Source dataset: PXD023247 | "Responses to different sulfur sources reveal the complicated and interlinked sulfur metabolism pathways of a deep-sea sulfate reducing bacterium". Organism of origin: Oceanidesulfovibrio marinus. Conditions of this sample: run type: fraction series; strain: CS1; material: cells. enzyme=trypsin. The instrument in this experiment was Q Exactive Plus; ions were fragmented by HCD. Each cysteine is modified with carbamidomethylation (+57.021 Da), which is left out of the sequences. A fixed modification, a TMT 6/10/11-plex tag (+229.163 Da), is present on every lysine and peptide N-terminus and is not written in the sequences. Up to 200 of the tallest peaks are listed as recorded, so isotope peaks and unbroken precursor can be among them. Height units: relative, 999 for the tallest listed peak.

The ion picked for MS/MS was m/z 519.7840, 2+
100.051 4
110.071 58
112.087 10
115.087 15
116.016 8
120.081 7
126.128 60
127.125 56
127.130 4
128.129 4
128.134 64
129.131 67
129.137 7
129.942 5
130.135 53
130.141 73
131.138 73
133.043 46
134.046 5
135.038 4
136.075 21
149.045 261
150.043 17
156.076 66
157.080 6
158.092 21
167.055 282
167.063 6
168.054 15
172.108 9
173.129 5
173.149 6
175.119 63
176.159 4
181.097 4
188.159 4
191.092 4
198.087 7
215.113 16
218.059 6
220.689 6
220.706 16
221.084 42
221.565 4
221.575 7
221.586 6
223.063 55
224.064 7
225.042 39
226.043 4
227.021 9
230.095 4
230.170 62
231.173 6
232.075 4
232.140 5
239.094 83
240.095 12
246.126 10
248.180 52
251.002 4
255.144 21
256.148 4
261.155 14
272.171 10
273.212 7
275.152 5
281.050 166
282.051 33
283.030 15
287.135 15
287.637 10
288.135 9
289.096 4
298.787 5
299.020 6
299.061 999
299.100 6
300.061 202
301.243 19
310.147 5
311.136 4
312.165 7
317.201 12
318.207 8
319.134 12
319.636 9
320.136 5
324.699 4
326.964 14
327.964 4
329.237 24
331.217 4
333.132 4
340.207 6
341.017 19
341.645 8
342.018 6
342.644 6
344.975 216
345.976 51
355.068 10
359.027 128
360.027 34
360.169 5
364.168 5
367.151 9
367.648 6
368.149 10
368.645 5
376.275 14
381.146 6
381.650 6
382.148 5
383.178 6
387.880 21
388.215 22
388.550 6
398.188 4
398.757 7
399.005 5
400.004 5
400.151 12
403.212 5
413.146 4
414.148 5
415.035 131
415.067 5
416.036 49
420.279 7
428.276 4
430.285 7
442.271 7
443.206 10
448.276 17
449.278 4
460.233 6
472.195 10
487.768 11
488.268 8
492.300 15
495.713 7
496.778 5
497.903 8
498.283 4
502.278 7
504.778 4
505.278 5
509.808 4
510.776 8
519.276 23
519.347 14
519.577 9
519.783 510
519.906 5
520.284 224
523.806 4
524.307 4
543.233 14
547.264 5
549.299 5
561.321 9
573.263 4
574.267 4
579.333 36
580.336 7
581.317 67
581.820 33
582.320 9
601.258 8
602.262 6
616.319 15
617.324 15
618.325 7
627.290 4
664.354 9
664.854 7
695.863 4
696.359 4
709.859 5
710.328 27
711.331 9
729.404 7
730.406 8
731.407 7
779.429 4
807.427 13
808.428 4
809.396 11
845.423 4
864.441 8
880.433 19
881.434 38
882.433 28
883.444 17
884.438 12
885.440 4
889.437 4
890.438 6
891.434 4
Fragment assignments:
y1 +R	175.12
y2 +G	232.14
y4 +PM	460.23
y5 +S	547.26
y6 +Y	710.33
b1 +V	329.24
b2 +Y	492.30
b3 +S	579.33
b5 +PM	807.43
b6 +G	864.44
y1-NH3	158.09
y2-NH3	215.11
y4-NH3	443.21
b3-H2O	561.32
a1	301.24
a5	779.43
p-H2O++	510.78
p++	519.78
imm R-NH3	112.09
imm Y	136.08
cleaved tag	230.17
reporter ion	126.13
reporter ion	127.13
reporter ion	127.13
reporter ion	128.13
reporter ion	128.13
reporter ion	129.13
reporter ion	129.14
reporter ion	130.14
reporter ion	130.14
reporter ion	131.14
cleaved tag M+1	231.17
p++ M+1	520.28
b3 M+1	580.34
y6 M+1	711.33
b5 M+1	808.43
What it could be:
#1 VYSPMGR | 0.90
PTMs: only the fixed ones
Molecular formula: C43[13C]4H76N11[15N]O12S
Precursor error: +0.3 ppm
Source protein: Uncharacterized protein (DQK91_20105, A0A6P1ZCC2)
Residues: 27-33
Protein's organism: Oceanidesulfovibrio marinus
Observed mass: 1037.553 Da